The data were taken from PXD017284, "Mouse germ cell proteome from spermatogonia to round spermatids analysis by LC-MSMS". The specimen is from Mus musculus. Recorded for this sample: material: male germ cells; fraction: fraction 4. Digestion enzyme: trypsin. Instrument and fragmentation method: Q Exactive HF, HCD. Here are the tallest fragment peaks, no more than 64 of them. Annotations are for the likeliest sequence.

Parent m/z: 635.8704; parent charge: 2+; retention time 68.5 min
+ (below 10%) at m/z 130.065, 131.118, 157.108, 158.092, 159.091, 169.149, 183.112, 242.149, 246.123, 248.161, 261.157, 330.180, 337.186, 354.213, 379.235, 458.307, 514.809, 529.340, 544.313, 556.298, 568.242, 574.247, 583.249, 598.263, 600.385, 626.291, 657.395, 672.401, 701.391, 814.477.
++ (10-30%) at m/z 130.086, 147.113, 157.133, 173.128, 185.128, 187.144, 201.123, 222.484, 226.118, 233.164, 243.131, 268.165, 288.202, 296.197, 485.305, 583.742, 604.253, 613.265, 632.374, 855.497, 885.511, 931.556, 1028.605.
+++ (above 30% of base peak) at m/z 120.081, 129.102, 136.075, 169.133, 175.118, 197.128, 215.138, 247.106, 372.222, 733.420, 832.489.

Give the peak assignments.
  147.113 y1+ +K
  372.222 y3+ +PQ
  485.305 y4+ +L
  632.374 y5+ +F
  733.420 y6+ +T
  832.489 y7+ +V
  931.556 y8+ +V
  1028.605 y9+ +P
  514.809 y9++
  243.131 b2+ +LE
  129.102 y1-H2O+
  130.086 y1-NH3+
  354.213 y3-H2O+
  814.477 y7-H2O+
  215.138 a2+
  296.197 int(PVV)
  544.313 int(PVVTF)
  657.395 int(PVVTFL)
  120.081 imm(F)

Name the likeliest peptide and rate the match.
- LEPVVTFLPQK - secure, 99%